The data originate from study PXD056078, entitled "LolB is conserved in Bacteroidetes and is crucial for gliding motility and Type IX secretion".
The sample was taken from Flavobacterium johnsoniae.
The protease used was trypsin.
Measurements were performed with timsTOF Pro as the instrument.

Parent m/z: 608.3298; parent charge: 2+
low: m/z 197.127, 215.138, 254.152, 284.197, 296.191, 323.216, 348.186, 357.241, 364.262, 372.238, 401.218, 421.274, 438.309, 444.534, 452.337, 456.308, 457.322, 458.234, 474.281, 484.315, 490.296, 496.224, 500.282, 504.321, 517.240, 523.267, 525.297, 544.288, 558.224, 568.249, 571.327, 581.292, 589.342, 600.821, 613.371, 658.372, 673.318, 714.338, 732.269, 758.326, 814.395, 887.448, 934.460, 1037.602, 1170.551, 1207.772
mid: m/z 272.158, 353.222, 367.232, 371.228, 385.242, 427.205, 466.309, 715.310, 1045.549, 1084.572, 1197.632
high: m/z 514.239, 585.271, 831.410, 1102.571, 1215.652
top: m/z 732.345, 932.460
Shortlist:
* IGLTVFASHDR - 99%
Modified residues: none | Elemental formula: C54H86N16O16 | Monoisotopic mass: 1214.6408 Da | Precursor mass error: +3.5 ppm | Intensity explained: 83% | Cleavages seen: 8 of 10 | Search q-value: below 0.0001 | Protein's organism: Flavobacterium johnsoniae | Precursor neutral mass: 1214.645 Da
Annotated peaks:
* 197.127 = int(LT-H2O)
* 215.138 = int(LT)
* 284.197 = b3
* 367.232 = b4-H2O
* 371.228 = int(GLTV)
* 385.242 = b4
* 427.205 = y3
* 466.309 = b5-H2O
* 484.315 = b5
* 496.224 = y4-H2O
* 514.239 = y4
* 523.267 = y9++
* 568.249 = y5-NH3
* 585.271 = y5
* 613.371 = b6-H2O
* 714.338 = y6-H2O
* 715.310 = y6-NH3
* 732.345 = y6
* 814.395 = y7-NH3
* 831.410 = y7
* 932.460 = y8
* 1045.549 = y9
* 1084.572 = y10-H2O
* 1102.571 = y10
* 1215.652 = p